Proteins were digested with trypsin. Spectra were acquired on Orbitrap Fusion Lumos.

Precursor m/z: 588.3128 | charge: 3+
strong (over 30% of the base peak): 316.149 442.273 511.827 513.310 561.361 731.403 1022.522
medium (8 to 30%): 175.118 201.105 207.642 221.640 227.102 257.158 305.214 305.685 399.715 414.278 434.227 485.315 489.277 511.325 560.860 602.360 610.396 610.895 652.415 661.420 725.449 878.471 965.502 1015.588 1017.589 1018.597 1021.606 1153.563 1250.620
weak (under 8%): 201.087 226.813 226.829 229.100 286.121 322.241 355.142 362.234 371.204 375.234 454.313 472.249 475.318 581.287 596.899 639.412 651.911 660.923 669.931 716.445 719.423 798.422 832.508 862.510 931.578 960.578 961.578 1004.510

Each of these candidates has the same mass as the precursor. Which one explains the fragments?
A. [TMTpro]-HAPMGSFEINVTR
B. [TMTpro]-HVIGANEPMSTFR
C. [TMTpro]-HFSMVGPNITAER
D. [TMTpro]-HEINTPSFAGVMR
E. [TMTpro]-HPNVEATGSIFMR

A
Series b and y, matched ions: 19 for A, 3 for B, 3 for C, 4 for D and 3 for E.

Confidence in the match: 0.99
Assignments: y1+ 175.118, y3+ 375.234, y4+ 489.277, y5+ 602.360, y6+ 731.403, y7+ 878.471, y8+ 965.502, y9+ 1022.522, y10+ 1153.563, y11+ 1250.620, b1+ 442.273, b1++ 221.640, b2+ 513.310, b2++ 257.158, b3++ 305.685, b4++ 371.204, b5+ 798.422, b5++ 399.715, b8++ 581.287, y4-NH3+ 472.249, y9-H2O+ 1004.510, b6-H2O++ 434.227, a1+ 414.278, a2+ 485.315, internal PM-CO 201.105, internal PM 229.100, internal PMG 286.121, intact tag 305.214